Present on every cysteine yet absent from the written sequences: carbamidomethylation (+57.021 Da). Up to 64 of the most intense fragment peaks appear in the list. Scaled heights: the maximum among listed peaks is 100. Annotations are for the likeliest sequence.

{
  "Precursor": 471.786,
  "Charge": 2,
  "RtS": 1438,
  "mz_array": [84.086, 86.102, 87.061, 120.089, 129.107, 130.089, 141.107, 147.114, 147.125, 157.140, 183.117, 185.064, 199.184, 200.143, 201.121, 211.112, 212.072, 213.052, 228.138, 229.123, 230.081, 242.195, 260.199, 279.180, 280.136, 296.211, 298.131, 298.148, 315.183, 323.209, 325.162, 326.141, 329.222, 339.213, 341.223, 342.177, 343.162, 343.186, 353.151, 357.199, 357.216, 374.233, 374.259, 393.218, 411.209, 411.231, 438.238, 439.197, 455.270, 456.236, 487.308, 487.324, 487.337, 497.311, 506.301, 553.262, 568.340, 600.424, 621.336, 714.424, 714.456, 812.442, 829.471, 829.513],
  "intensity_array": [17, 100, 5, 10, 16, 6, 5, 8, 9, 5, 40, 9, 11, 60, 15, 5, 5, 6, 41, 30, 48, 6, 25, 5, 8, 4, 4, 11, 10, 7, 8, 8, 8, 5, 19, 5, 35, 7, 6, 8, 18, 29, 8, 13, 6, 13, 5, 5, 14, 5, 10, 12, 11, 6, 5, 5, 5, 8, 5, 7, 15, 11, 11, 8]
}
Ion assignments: y1 147.114, y2 260.199, y3 374.233, y4 487.324, y5 600.424, y6 714.456, y7 829.471, b2 229.123, b3 343.162, b4 456.236, y1-NH3 130.089, y3-NH3 357.216, y7-NH3 812.442, b2-H2O 211.112, b3-H2O 325.162, b3-NH3 326.141, b4-H2O 438.238, a2 201.121, int. NLI 341.223, int. NLIN 455.270
First choice: LDNLINIK
Match confidence: firm
Mods: none
Elemental formula: C42H75N11O13
Theoretical neutral mass: 941.5546 Da
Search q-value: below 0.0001
Source protein: Flagellum site-determining protein YlxH (ylxH, A0AAE7PMA9)
Organism: Helicobacter pylori
Order taken from the database: none

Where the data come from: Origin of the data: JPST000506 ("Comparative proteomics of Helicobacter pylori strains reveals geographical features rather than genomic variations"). Digestion was done with trypsin.